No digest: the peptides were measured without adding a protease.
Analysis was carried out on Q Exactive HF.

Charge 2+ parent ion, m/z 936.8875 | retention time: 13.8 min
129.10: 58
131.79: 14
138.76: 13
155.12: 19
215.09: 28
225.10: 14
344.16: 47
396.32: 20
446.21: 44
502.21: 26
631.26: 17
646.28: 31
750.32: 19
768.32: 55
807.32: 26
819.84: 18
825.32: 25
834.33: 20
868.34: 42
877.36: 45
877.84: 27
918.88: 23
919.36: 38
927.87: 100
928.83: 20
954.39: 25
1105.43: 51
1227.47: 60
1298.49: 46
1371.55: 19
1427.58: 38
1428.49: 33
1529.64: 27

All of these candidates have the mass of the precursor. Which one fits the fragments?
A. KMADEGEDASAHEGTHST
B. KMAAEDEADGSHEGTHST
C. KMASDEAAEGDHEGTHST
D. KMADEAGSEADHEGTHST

Which one? D, KMADEAGSEADHEGTHST.

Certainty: confident, 99%
What each peak is: 927.87 (p-H2O++) | 1227.47 (y12) | 768.32 (y7) | 1105.43 (b11) | 344.16 (y3) | 1298.49 (y13) | 877.36 (b17++) | 446.21 (b4) | 868.34 (b17-H2O++) | 919.36 (b9) | 1427.58 (y14) | 646.28 (b6) | 1529.64 (b15) | 502.21 (y5) | 807.32 (y16++) | 825.32 (b16-NH3++) | 954.39 (y9) | 750.32 (y7-H2O) | 1371.55 (b13) | 631.26 (y6) | 225.10 (HS internal)